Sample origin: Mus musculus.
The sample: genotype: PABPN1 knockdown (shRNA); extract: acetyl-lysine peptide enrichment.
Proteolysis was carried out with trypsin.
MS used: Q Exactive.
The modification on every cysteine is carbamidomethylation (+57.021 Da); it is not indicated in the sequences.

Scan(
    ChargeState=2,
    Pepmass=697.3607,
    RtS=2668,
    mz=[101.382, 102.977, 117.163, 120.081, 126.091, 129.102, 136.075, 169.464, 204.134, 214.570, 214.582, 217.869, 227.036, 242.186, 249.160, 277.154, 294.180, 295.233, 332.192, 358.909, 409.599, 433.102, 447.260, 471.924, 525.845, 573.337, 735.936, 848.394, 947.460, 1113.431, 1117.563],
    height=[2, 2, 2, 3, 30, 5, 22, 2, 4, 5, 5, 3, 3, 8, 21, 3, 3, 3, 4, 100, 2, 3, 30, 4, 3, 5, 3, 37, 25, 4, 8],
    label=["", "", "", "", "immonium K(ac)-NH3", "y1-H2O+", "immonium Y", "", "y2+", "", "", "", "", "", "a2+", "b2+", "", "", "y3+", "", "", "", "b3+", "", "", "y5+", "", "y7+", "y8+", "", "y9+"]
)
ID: YLK[Acetyl]VCDLQQGK 99%
Chemical formula: C61H100N16O19S | Calculated monoisotopic mass: 1392.7071 Da | Error: -0.2 ppm | Intensity explained: 55% | Backbone bonds with an ion: 6 of 10 | From protein: Myomesin 2 (Myom2, Q14BI5) | Residues: 871-881